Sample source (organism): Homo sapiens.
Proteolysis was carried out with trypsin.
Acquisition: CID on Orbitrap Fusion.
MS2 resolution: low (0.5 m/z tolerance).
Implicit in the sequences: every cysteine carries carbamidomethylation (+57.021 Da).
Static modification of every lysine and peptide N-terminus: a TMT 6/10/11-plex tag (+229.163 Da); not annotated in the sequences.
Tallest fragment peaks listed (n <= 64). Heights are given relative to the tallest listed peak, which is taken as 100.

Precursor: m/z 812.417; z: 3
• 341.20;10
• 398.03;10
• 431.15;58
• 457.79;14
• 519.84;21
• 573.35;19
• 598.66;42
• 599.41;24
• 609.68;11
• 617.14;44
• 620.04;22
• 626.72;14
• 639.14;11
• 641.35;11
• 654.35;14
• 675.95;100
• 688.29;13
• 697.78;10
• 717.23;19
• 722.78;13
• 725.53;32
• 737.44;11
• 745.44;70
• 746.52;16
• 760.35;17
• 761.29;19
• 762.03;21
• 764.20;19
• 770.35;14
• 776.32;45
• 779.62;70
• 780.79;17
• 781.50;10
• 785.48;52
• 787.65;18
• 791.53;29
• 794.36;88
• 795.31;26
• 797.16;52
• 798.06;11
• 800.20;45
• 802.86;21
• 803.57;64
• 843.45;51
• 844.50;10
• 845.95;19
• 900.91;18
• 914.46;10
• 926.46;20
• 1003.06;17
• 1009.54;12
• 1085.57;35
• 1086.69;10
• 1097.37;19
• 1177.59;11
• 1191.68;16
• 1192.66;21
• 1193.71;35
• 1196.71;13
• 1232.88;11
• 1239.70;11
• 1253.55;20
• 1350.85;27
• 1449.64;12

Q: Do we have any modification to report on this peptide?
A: Nope.

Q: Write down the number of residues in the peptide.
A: 21 residues in total.

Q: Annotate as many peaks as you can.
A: {"675.95": "y14++", "745.44": "b4", "797.16": "b14++", "843.45": "y7", "598.66": "y12++", "1085.57": "b7", "1253.55": "y13", "761.29": "b13++", "900.91": "y18-H2O++", "457.79": "y8++", "1196.71": "y12", "1239.70": "b9", "641.35": "y5-H2O", "914.46": "y8", "1086.69": "b7 13C", "844.50": "y7 13C"}

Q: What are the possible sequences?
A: HHLQPENPGPGGAAPSLEQNR (0.99)

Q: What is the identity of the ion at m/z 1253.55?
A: The ion y13 accounts for m/z 1253.55: the last 13 residues (GPGGAAPSLEQNR), charge 1+.